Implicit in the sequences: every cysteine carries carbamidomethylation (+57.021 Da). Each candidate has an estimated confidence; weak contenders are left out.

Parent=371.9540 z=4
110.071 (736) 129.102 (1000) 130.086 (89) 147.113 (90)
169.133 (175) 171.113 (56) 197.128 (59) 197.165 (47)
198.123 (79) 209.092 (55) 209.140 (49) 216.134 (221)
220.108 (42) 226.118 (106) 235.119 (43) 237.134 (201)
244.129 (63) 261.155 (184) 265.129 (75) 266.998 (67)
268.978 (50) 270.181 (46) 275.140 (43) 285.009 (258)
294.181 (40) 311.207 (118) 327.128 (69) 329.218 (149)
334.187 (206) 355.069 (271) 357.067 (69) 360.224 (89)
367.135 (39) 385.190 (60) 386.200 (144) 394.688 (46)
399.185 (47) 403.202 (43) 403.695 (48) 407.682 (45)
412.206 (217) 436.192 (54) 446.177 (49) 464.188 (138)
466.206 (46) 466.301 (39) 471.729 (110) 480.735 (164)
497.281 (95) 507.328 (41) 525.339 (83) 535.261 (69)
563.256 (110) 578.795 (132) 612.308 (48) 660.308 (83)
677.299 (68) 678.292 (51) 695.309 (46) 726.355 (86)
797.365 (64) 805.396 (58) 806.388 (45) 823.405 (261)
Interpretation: SKIPVHPNDHVNK
Est. probability: 99%
Elemental formula: C65H105N21O19
Precursor error: -1.8 ppm
Peak identities: 110.071: immonium H; 129.102: y1-H2O; 130.086: y1-NH3; 147.113: y1; 169.133: PV-CO internal; 197.128: PV internal; 198.123: b2-H2O; 209.140: VH-CO internal; 216.134: b2; 235.119: HP internal; 237.134: VH internal; 244.129: y2-NH3; 261.155: y2; 275.140: y7+++; 311.207: b3-H2O; 327.128: PND internal; 329.218: b3; 334.187: PVH internal; 360.224: y3; 367.135: NDH internal; 386.200: y10+++; 403.202: y7-H2O++; 403.695: y7-NH3++; 412.206: y7++; 464.188: HPND internal; 466.206: NDHV internal; 471.729: y8-H2O++; 480.735: y8++; 497.281: y4; 507.328: b5-H2O; 525.339: b5; 563.256: PNDHV internal; 578.795: y10++; 612.308: y5; 660.308: PVHPND internal; 677.299: PNDHVN internal; 726.355: y6; 805.396: y7-H2O; 823.405: y7

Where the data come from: The sample was obtained from Homo sapiens. Frag. method: HCD.